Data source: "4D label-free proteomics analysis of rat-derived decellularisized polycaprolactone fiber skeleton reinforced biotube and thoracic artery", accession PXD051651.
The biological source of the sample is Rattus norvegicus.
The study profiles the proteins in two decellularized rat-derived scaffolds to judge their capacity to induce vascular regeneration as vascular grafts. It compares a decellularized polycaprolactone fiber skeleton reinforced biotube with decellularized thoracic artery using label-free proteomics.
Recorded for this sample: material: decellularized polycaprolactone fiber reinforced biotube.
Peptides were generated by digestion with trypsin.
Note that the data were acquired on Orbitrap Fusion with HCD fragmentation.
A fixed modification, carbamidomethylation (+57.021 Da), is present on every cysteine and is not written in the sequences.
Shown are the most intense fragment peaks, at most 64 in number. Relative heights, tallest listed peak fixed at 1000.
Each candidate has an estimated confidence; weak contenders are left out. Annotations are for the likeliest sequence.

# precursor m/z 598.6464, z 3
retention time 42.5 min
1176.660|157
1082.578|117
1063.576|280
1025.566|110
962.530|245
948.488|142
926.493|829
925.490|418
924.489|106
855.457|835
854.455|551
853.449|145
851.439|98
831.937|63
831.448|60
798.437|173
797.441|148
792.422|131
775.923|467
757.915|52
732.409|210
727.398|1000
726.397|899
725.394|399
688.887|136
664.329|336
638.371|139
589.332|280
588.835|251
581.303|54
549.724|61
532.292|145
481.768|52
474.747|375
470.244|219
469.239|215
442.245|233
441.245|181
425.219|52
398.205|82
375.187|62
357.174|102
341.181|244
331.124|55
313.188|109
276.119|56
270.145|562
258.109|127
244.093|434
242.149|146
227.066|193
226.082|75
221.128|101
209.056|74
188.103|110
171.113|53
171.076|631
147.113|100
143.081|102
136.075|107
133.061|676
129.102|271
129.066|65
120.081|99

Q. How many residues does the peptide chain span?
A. A total of 17 residues.

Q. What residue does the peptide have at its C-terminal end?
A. Lysine [K].

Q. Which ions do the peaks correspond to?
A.
| m/z | ion |
|---|---|
| 147.113 | y1 |
| 664.329 | y6 |
| 792.422 | y7 |
| 962.530 | y9 |
| 481.768 | y9²⁺ |
| 1063.576 | y10 |
| 532.292 | y10²⁺ |
| 1176.660 | y11 |
| 588.835 | y11²⁺ |
| 638.371 | y12²⁺ |
| 688.887 | y13²⁺ |
| 732.409 | y14²⁺ |
| 775.923 | y15²⁺ |
| 244.093 | b2 |
| 331.124 | b3 |
| 129.102 | y1-H2O |
| 831.448 | y16-NH3²⁺ |
| 226.082 | b2-H2O |
| 227.066 | b2-NH3 |
| 258.109 | internal GEA |
| 276.119 | internal SST |
| 375.187 | internal SSTV |
| 136.075 | immonium Y |
| 589.332 | y11²⁺ isotope |

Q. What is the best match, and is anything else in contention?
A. {"DQSSTVLTGLKPGEAYK": "99%"}

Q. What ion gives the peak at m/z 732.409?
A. m/z 732.409 is assigned as y14²⁺, that is, the last 14 residues (STVLTGLKPGEAYK), charge 2+.